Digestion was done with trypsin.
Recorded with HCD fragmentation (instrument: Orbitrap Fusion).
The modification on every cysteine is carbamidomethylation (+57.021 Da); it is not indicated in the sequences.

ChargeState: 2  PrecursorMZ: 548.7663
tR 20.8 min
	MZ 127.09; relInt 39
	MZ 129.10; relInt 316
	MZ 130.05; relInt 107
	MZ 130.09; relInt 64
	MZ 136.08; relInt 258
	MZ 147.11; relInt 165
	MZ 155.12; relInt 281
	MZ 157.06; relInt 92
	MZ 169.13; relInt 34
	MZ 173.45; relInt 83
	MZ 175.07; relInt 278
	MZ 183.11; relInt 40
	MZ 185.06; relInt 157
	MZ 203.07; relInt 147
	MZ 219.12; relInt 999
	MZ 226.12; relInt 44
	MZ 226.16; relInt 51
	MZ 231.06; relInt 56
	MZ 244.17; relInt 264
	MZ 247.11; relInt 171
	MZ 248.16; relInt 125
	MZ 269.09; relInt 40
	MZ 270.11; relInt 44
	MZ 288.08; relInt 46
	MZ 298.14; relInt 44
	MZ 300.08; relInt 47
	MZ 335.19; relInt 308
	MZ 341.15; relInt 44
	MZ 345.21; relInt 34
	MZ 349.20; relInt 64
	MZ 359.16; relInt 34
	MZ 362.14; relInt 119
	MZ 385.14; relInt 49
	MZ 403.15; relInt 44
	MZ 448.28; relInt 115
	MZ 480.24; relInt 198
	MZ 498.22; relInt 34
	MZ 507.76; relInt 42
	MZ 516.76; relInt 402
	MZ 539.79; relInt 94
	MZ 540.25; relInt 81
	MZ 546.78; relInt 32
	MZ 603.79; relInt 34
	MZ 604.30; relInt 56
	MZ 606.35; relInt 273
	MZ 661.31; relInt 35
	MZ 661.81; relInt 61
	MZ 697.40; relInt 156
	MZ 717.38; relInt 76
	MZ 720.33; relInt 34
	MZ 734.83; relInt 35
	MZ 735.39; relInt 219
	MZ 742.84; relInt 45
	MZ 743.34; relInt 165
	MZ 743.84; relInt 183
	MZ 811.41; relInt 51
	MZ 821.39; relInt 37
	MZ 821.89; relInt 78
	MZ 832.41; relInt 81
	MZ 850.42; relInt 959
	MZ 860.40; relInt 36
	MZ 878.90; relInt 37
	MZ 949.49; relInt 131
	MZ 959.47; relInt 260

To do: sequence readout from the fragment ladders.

A precursor at m/z 548.7663 with charge 2+ means a neutral mass of 1095.518 Da.

y ions read from the C-terminal end; the starting point is water plus a proton (19.018):
y1 147.11: +128.09 = K
y2 248.16: +101.05 = T
y3 335.19: +87.03 = S
y4 448.28: +113.09 = L/I
y6 606.35: +158.07 = possibly A + S, or G + T
y7 735.39: +129.04 = E
y8 850.42: +115.03 = D
y9 949.49: +99.07 = V
Mass difference, last y ion to MH+: 147.04 = M(+15.99)

The b series goes from the N-terminus, and its starting value is a proton (1.007):
b2 247.11: +246.10 = possibly M(+15.99) + V
b3 362.14: +115.03 = D

Reading, N- to C-terminus: M(ox)VDE[gap 158.07]LSTK (unresolved stretches are given as masses). L = Leu or Ile.

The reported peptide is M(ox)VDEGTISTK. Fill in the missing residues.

- GT: calculated 158.069, observed 158.07
Its calculated mass is 1095.512 Da, and the precursor gives 1095.518.

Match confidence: very strong, 99%
Labelled peaks:
- a2, 219.12
- y8, 850.42
- p-CH4SO++, 516.76
- y1-H2O, 129.10
- y3, 335.19
- y6, 606.35
- y7, 735.39
- b2, 247.11
- y1, 147.11
- y9, 949.49
- y2, 248.16
- b3, 362.14
- y4, 448.28
- p-NH3++, 540.25
- y8-H2O, 832.41
- y7-H2O, 717.38
- y1-NH3, 130.09
- internal DEGT, 403.15
- b3-CH4SO, 298.14
- b2-CH4SO, 183.11